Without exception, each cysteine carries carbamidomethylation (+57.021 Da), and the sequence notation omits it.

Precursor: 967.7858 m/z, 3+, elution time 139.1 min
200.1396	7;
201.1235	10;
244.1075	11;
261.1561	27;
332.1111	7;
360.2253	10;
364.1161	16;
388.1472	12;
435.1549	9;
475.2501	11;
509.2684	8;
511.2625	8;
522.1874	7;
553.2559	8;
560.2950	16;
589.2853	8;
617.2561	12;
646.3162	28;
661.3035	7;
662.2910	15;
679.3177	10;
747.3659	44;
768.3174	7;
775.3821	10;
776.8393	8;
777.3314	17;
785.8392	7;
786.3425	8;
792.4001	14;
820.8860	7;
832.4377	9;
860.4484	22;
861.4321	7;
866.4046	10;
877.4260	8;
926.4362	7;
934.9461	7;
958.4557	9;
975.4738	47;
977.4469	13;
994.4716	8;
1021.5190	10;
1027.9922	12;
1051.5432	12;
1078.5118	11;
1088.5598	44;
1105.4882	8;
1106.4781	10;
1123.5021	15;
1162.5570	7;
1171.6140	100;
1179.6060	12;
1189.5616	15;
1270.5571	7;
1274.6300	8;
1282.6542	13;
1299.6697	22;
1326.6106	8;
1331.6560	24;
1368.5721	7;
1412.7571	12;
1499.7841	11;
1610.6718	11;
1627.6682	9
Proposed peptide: QVQHGEISDEFDNAGWLDITGNDVNK [confident]
Molecular formula: C124H185N35O46
Calculated mass: 2900.3213 Da
Bond coverage: 16 of 25
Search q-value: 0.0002
From protein: Golgi resident protein GCP60 (CELE_Y41E3.7, A0A078BQL1)
Organism: Caenorhabditis elegans
Measured neutral mass: 2900.336 Da
Peak identities: y9 = 975.47; y10 = 1088.56; y7 = 747.37; y6 = 646.32; y2 = 261.16; y12 = 1331.66; y8 = 860.45; b14-17(2+) = 777.33; b6-17 = 662.29; b10 = 1123.50; b7 = 792.40; b9-17 = 977.45; internal TGND = 388.15; y4 = 475.25; internal GW = 244.11; b15-17 = 1610.67; y3 = 360.23; b10-17 = 1106.48; b7-17 = 775.38; b6 = 679.32; internal IS = 201.12; y9-17 = 958.46; b10-18(2+) = 553.26; b9 = 994.47; b14(2+) M+1 = 786.34; b14-18(2+) = 776.84; y5 = 589.29; y11 = 1274.63; b10-18 = 1105.49; a2 = 200.14; b12-17 = 1368.57; b8-18 = 861.43; b11 = 1270.56; b6-18 = 661.30; b14(2+) = 785.84; internal SDE = 332.11

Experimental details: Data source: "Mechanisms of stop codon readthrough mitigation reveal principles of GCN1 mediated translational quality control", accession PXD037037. The study covers Caenorhabditis elegans and Homo sapiens. Digestion of the proteins employed trypsin. The spectra come from Q Exactive HF, and fragmentation was by HCD.